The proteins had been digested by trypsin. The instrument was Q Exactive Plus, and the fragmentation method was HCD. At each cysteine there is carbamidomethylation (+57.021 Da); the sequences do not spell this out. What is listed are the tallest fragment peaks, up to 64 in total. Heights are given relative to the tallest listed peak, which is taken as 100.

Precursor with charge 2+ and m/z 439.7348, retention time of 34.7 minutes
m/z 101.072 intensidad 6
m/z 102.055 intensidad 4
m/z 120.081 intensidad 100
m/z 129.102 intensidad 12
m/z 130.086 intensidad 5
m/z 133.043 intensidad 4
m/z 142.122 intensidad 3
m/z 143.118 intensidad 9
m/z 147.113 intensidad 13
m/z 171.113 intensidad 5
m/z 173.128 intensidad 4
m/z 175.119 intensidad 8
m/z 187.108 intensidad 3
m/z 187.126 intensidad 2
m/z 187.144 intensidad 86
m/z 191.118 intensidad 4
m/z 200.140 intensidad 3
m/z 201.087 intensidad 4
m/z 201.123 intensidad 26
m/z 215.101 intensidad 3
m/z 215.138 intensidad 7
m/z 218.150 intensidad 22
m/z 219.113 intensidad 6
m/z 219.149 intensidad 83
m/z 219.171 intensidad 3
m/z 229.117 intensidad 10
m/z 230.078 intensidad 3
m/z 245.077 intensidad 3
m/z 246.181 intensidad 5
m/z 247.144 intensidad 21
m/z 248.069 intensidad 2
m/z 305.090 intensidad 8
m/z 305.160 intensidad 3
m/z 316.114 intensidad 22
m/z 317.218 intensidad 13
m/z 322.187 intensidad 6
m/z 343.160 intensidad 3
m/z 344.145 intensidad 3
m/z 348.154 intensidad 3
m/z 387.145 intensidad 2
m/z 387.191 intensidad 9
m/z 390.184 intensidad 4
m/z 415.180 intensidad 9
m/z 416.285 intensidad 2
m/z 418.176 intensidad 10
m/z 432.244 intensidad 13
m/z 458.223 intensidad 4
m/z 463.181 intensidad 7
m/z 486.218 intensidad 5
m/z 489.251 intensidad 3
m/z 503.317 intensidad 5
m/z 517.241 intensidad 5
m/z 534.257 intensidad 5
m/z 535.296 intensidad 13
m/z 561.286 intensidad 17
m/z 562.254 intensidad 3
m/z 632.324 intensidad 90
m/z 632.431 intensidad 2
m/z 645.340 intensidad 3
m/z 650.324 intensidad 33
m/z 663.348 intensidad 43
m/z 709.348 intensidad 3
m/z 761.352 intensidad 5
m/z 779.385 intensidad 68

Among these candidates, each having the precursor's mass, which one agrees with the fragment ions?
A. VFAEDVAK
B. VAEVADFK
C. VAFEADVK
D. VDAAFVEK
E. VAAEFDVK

A
Matched fragment ions of the b and y series: 9 for A, 3 for B, 6 for C, 3 for D and 4 for E.

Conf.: 99%
Annotation:
- 102.06: imm. E
- 120.08: imm. F
- 129.10: y1-H2O+
- 130.09: y1-NH3+
- 143.12: int(VA-CO)
- 147.11: y1+
- 171.11: int(VA)
- 187.11: int(DV-CO)
- 191.12: int(FA-CO)
- 200.14: y2-H2O+
- 201.09: int(AE)
- 201.12: y2-NH3+
- 215.10: int(DV)
- 218.15: y2+
- 219.11: int(FA)
- 219.15: a2+
- 245.08: int(ED)
- 247.14: b2+
- 316.11: int(AED)
- 317.22: y3+
- 344.15: int(EDV)
- 348.15: int(FAE)
- 415.18: int(AEDV)
- 432.24: y4+
- 463.18: int(FAED)
- 534.26: a5+
- 561.29: y5+
- 562.25: b5+
- 632.32: y6+
- 779.39: y7+